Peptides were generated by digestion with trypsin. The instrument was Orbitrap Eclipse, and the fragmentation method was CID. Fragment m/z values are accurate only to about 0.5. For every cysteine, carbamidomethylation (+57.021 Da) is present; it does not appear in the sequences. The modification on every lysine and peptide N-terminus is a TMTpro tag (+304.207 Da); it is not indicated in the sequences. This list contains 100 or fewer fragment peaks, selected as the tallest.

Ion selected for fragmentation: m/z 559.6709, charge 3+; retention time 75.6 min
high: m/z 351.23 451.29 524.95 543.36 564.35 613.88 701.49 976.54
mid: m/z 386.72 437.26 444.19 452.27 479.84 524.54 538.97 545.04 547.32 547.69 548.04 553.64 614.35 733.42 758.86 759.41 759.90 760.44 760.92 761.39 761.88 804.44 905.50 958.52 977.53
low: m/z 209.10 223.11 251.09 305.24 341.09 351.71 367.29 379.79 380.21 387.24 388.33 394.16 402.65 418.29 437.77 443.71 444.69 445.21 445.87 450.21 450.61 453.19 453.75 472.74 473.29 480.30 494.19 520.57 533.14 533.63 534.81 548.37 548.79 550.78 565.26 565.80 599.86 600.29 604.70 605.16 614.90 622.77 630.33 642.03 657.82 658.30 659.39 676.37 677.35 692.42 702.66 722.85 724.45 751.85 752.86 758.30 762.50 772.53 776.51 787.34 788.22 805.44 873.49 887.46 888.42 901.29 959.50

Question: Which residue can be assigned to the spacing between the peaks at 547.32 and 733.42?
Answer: The step is 186.10; tryptophan (W) has residue mass 186.08 and matches it.

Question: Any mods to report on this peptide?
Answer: Nope.

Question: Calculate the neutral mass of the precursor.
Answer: M = (m/z − 1.00728) × 3 = 1675.991 Da.

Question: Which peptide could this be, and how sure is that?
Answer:
1. LEWATAHLK (confidence 99%)

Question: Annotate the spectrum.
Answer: y1 (451.29), b8++ (613.88), b6 (976.54), y2 (564.35), y3++ (351.23), y3 (701.49), parent-H2O+++ (553.64), b2 (547.32), b6-H2O++ (479.84), b6 iso1 (977.53), b6-H2O (958.52), b5 (905.50), y4++ (386.72), b4 (804.44), y5++ (437.26), y1 iso1 (452.27), b3 (733.42), y2 iso1 (565.26), b5-H2O (887.46), y4 (772.53), b6-H2O iso1 (959.50), y7++ (565.80), y6++ (472.74), b5-H2O iso1 (888.42), y3 iso1 (702.66), b4 iso1 (805.44), y8++ (630.33)